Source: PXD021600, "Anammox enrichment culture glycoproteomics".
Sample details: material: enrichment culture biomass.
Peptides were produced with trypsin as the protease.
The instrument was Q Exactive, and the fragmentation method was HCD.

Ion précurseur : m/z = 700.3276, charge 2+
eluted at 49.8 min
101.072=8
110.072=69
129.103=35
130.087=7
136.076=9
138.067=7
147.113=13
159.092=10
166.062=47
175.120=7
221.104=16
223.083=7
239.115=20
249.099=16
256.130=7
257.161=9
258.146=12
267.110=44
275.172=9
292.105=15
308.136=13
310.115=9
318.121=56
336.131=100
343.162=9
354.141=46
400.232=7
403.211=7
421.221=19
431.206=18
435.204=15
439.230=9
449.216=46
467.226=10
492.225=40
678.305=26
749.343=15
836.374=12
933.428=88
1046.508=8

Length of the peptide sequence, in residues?
Residues: 12.

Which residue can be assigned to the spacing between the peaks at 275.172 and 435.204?
Gap of 160.032 observed, consistent with residue mass 160.031 for cysteine (C) with carbamidomethylation.

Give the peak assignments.
101.072 [Q immonium], 110.072 [H immonium], 129.103 [y1-H2O], 130.087 [y1-NH3], 138.067 [a1], 147.113 [y1], 159.092 [W immonium], 166.062 [b1], 239.115 [a2], 249.099 [b2-H2O], 256.130 [internal-PSA], 257.161 [y2-H2O], 258.146 [y2-NH3], 267.110 [b2], 275.172 [y2], 336.131 [b3-H2O], 354.141 [b3], 435.204 [y3], 439.230 [a4], 449.216 [b4-H2O], 467.226 [b4], 492.225 [y4], 678.305 [y5], 749.343 [y6], 836.374 [y7], 933.428 [y8], 1046.508 [y9]

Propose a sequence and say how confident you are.
[Formyl]-HTSLPSAWGC[Carbamidomethyl]QK, 0.90

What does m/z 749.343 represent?
The ion at m/z 749.343 is y6, corresponding to the last 6 residues (AWGCQK), charge 1+.

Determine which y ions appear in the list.
y1, y2, y3, y4, y5, y6, y7, y8 and y9.

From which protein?
Uncharacterized protein (KsCSTR_28180, Q1Q0T5, Kuenenia stuttgartiensis), residues 73 to 84.